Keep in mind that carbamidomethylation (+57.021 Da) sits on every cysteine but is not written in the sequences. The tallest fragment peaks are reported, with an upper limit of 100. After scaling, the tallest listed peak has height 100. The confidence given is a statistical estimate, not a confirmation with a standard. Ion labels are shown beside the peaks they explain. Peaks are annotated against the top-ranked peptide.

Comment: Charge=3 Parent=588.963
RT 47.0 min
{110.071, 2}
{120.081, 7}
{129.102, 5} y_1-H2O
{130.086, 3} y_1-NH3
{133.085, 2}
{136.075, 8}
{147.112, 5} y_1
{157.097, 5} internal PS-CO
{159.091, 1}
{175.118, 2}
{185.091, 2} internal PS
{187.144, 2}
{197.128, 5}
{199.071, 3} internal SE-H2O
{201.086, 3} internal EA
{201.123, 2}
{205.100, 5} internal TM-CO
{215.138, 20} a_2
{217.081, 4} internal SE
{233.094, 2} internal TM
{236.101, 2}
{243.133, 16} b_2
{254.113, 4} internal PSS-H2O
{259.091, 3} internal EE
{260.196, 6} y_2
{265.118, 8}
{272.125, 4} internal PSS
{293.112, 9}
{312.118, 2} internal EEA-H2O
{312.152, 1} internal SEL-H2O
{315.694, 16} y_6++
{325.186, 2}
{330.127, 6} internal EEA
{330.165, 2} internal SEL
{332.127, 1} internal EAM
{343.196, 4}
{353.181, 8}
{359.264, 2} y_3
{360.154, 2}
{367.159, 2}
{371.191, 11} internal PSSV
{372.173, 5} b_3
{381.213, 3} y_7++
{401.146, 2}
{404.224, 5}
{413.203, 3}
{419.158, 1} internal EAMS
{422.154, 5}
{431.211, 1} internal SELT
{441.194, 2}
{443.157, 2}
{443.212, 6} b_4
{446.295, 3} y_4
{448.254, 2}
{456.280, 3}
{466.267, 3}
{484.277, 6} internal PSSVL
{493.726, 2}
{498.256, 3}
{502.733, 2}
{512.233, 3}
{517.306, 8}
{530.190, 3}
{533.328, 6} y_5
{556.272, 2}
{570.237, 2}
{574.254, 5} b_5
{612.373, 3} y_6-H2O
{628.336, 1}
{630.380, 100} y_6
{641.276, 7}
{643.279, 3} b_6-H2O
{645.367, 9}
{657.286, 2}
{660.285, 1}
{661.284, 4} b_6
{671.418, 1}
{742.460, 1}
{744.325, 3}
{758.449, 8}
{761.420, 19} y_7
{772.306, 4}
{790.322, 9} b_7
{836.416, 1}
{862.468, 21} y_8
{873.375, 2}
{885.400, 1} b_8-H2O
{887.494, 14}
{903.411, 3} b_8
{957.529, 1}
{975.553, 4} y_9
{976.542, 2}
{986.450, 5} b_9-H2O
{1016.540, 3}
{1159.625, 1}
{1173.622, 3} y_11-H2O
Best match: LEEAMSELTMPSSVLK
Estimated probability: 99%
Runners-up: n/a
Molecular formula: C75H129N17O27S2
Intensity explained: 66%
Protein: Tetratricopeptide repeat protein 7A (TTC7A, Q9ULT0)
Residues: 685-700
Neutral mass: 1763.867 Da

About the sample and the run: Organism of origin: Homo sapiens. Digestion protease: trypsin. Fragmentation type: HCD.